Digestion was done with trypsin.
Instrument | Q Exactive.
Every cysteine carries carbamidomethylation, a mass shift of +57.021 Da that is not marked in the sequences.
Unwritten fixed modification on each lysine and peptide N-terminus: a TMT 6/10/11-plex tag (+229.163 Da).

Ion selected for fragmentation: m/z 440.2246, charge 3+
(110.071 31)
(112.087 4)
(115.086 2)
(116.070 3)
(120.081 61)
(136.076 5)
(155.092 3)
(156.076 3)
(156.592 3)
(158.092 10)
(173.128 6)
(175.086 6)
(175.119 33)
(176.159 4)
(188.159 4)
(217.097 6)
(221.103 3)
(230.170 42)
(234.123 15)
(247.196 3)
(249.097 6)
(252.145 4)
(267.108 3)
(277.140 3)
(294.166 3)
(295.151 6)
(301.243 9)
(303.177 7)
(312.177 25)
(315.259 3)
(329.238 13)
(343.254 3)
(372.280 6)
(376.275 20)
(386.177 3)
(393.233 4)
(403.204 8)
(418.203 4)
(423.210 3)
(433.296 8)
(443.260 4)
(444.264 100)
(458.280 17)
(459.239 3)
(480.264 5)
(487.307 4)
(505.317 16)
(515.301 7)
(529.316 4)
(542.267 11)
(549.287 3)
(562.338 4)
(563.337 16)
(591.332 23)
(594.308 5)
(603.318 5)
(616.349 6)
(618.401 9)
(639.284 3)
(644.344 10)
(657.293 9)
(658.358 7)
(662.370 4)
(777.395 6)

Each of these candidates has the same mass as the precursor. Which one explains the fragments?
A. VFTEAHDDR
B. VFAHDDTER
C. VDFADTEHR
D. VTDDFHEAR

VDFADTEHR, listed as C. In terms of matched b and y ions, the counts are 2 for A, 2 for B, 10 for C and 2 for D.

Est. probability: 99%
Interpreted peaks: {"imm H": 110.071, "imm R-NH3": 112.087, "imm F": 120.081, "y2++": 156.592, "y1-NH3": 158.092, "y1": 175.119, "cleaved tag": 230.170, "EH-H2O internal": 249.097, "EH internal": 267.108, "y2-H2O": 294.166, "y2-NH3": 295.151, "a1": 301.243, "y2": 312.177, "b1": 329.238, "y3-H2O": 423.210, "b2": 444.264, "y4": 542.267, "a3": 563.337, "b3": 591.332, "y5-H2O": 639.284, "y5": 657.293, "b4": 662.370, "b5": 777.395}